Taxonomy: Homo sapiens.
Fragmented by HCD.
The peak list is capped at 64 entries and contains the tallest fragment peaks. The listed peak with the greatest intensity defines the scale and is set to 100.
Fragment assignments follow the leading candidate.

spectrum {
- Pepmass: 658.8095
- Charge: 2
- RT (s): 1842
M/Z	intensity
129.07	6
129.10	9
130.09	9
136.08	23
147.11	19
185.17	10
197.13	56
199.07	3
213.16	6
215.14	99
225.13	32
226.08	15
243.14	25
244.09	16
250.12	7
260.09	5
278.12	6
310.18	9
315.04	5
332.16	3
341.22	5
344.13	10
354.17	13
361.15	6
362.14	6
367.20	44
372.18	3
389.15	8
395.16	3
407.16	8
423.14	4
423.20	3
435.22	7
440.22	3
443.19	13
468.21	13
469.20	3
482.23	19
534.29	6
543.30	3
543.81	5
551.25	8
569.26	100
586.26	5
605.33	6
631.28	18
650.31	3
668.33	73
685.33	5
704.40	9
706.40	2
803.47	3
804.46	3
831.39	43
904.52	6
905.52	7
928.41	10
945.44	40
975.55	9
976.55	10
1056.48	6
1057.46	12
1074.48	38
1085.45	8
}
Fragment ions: 147.11 (y1 +K) | 310.18 (y2 +Y) | 367.20 (y3 +G) | 482.23 (y4 +D) | 569.26 (y5 +S) | 668.33 (y6 +V) | 831.39 (y7 +Y) | 945.44 (y8 +N) | 1074.48 (y9 +E) | 243.14 (b2 +EL) | 372.18 (b3 +E) | 129.10 (y1-H2O) | 130.09 (y1-NH3) | 551.25 (y5-H2O) | 928.41 (y8-NH3) | 1056.48 (y9-H2O) | 1057.46 (y9-NH3) | 225.13 (b2-H2O) | 354.17 (b3-H2O) | 468.21 (b4-H2O) | 631.28 (b5-H2O) | 215.14 (a2) | 226.08 (EN-H2O internal) | 244.09 (EN internal) | 250.12 (NY-CO internal) | 260.09 (SDG internal) | 278.12 (NY internal) | 389.15 (ENY-H2O internal) | 407.16 (ENY internal) | 136.08 (imm. Y)
ID: ELENYVSDGYK
Estimated confidence: firm
Mods: none
Molecular formula: C58H85N13O22
Monoisotopic mass: 1315.5932 Da
Mass error: +8.5 ppm
Bond coverage: 9 of 10
From protein: BAR/IMD domain-containing adapter protein 2 (BAIAP2, Q9UQB8)
Neutral mass: 1315.604 Da